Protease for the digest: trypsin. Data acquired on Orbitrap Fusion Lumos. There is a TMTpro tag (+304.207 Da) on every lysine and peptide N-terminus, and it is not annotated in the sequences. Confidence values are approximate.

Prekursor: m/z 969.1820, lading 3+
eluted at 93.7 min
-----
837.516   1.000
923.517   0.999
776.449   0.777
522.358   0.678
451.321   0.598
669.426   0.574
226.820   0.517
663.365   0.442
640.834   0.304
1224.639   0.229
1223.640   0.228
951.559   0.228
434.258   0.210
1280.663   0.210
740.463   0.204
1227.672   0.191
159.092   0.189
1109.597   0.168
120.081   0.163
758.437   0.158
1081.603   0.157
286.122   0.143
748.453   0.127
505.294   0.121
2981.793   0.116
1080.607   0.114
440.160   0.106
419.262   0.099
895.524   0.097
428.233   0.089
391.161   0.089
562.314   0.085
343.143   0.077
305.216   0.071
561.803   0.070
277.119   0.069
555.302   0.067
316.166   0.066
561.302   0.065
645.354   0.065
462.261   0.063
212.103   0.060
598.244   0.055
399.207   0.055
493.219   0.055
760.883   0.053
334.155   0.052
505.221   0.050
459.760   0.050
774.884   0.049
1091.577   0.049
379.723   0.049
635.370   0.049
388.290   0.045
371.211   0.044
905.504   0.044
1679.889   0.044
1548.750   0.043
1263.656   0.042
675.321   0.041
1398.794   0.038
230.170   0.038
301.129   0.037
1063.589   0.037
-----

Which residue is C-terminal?
Lysine, i.e. K.

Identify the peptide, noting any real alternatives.
EAGTIFWNGPMGIFENPAFAK 99%

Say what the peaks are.
451.321 = y1 +K, 522.358 = y2 +A, 669.426 = y3 +F, 740.463 = y4 +A, 837.516 = y5 +P, 419.262 = y5++, 951.559 = y6 +N, 1080.607 = y7 +E, 1227.672 = y8 +F, 434.258 = b1 +E, 505.294 = b2 +A, 562.314 = b3 +G, 663.365 = b4 +T, 776.449 = b5 +I, 923.517 = b6 +F, 1109.597 = b7 +W, 1223.640 = b8 +N, 1280.663 = b9 +G, 645.354 = b4-H2O, 758.437 = b5-H2O, 905.504 = b6-H2O, 1091.577 = b7-H2O, 1548.750 = b12-NH3, 635.370 = a4, 748.453 = a5, 895.524 = a6, 1081.603 = a7, 212.103 = internal NP, 277.119 = internal FE, 286.122 = internal GPM, 301.129 = internal WN, 316.166 = internal PAF, 334.155 = internal FW, 343.143 = internal GPMG, 391.161 = internal FEN, 399.207 = internal PMGI, 505.221 = internal FWNG, 675.321 = internal PMGIFE, 120.081 = Imm-F, 159.092 = Imm-W, 305.216 = cleaved tag, 1224.639 = b8 isotope